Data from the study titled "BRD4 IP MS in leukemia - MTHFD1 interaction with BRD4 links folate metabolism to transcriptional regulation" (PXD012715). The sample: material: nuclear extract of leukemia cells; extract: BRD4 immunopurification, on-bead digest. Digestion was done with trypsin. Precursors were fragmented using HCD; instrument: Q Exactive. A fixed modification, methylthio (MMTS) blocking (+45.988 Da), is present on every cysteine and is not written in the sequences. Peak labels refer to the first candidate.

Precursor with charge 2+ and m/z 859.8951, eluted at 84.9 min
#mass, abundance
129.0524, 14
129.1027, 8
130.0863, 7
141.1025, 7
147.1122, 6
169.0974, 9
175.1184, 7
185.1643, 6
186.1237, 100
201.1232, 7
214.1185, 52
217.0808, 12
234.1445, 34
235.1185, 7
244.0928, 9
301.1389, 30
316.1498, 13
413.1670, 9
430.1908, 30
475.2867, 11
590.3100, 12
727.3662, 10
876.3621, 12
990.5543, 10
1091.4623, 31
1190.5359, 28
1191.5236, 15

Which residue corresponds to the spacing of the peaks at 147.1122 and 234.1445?
The difference is 87.0323, which corresponds to serine (S), residue mass 87.0320.

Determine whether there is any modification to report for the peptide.
No, there is none to report.

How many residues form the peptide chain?
16 residues.

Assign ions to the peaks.
129.1027 y1-H2O | 130.0863 y1-NH3 | 147.1122 y1 | 186.1237 a2 | 201.1232 VT internal | 214.1185 b2 | 217.0808 TD internal | 234.1445 y2 | 244.0928 DAG internal | 316.1498 VTD internal | 413.1670 b4-NH3 | 430.1908 b4 | 475.2867 y5 | 590.3100 y6 | 727.3662 y7 | 876.3621 y8 | 1091.4623 y10 | 1190.5359 y11

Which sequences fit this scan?
NVTDVVNTCHDAGISK
ID confidence: very strong